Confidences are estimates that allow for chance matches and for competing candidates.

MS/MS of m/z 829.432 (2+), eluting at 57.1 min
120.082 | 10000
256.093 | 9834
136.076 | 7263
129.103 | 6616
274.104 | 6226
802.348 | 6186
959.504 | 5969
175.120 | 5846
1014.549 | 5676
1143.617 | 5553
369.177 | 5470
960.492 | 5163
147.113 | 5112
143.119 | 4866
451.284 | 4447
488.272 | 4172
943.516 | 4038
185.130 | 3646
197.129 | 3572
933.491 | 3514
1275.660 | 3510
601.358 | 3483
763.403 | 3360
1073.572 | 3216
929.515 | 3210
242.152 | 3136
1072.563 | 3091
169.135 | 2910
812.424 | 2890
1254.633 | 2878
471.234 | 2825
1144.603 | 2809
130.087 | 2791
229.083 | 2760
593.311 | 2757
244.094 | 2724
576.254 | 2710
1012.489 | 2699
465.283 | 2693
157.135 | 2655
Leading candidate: (cam)-DTLQEANDILNNLK (prob. 0.25); D(cam)TLQEANDILNNLK (prob. 0.10)
Too few site-determining ions to place the modification firmly.
Neutral mass: 1656.849 Da
Fragment assignments for the leading candidate: 129.103 [y1-H2O] | 130.087 [y1-NH3] | 147.113 [y1] | 256.093 [b2-H2O] | 274.104 [b2] | 369.177 [b3-H2O] | 601.358 [y5] | 943.516 [y8] | 1014.549 [y9] | 1143.617 [y10] | 1254.633 [y11-NH3]

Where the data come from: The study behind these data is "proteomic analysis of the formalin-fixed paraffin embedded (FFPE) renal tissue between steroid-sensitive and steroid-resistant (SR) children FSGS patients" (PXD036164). The sample was taken from Homo sapiens. Sample details: material: kidney biopsy, formalin-fixed paraffin-embedded; clinical group: focal segmental glomerulosclerosis (children). Digestion was done with trypsin. Fragment spectra were generated by HCD and measured on Q Exactive HF.